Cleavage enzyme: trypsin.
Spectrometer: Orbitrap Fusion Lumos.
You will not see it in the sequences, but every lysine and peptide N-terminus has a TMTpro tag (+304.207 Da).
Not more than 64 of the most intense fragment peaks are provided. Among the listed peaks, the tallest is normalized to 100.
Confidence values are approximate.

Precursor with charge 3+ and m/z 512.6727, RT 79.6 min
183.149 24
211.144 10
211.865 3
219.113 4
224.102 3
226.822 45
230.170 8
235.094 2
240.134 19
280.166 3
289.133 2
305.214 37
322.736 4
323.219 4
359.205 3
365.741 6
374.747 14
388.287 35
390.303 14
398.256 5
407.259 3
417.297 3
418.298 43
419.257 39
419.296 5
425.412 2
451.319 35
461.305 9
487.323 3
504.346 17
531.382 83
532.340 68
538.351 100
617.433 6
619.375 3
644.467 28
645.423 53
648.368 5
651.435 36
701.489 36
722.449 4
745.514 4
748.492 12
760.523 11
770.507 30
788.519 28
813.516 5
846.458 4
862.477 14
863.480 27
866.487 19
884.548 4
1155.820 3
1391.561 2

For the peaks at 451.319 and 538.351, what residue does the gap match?
The interval measures 87.032 and matches serine (S), residue mass 87.032.

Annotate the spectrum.
| m/z | ion |
|---|---|
| 183.149 | internal PL-CO |
| 211.144 | internal PL |
| 305.214 | whole tag |
| 365.741 | y4-H2O++ |
| 374.747 | y4++ |
| 390.303 | a1 |
| 418.298 | b1 |
| 451.319 | y1 |
| 531.382 | b2 |
| 538.351 | y2 |
| 644.467 | b3 |
| 651.435 | y3 |
| 701.489 | b4 |
| 748.492 | y4 |
| 760.523 | a5 |
| 770.507 | b5-H2O |
| 788.519 | b5 |

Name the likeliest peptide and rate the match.
ILIGSPLSK
Est. probability: 99%

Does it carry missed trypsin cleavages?
None.